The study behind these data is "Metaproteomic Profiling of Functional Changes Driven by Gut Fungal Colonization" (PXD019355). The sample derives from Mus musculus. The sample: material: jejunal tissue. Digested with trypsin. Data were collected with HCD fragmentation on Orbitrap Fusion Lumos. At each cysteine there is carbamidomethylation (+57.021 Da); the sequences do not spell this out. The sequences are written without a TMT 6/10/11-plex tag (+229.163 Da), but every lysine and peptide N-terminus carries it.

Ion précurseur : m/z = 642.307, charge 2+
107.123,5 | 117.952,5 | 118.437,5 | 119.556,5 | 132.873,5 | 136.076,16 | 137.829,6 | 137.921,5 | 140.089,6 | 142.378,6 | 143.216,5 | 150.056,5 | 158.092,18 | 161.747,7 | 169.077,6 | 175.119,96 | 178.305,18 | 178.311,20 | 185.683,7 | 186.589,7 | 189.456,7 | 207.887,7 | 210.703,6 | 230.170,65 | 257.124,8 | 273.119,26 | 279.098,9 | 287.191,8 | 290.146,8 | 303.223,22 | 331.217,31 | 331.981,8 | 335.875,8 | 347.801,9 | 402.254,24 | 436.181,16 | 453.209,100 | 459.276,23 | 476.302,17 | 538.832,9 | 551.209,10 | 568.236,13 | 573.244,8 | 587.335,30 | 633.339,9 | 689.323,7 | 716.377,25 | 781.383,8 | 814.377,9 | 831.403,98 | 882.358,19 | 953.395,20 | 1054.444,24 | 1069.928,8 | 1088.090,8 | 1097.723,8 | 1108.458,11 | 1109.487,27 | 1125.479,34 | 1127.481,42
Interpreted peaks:
y(1) +R	175.119
y(2) +D	290.146
y(3) +Y	453.209
y(4) +D	568.236
y(7) +GQE	882.358
y(8) +A	953.395
b(1) +T	331.217
b(2) +A	402.254
b(3) +G	459.276
b(4) +Q	587.335
b(5) +E	716.377
b(6) +D	831.403
b(8) +YD	1109.487
y(1)-NH3	158.092
y(2)-NH3	273.119
y(3)-NH3	436.181
y(4)-NH3	551.209
b(6)-NH3	814.377
a(1)	303.223
internal-AGQ	257.124
internal-DY	279.098
imm Y	136.076
tag ion	230.170
Rank 1: TAGQEDYDR (0.99)
Molecular formula: C50[13C]4H83N14[15N]O21
Calculated mass: 1282.5992 Da
Share of listed intensity explained: 66%
Cleavages seen: 8 of 8
Neutral mass: 1282.599 Da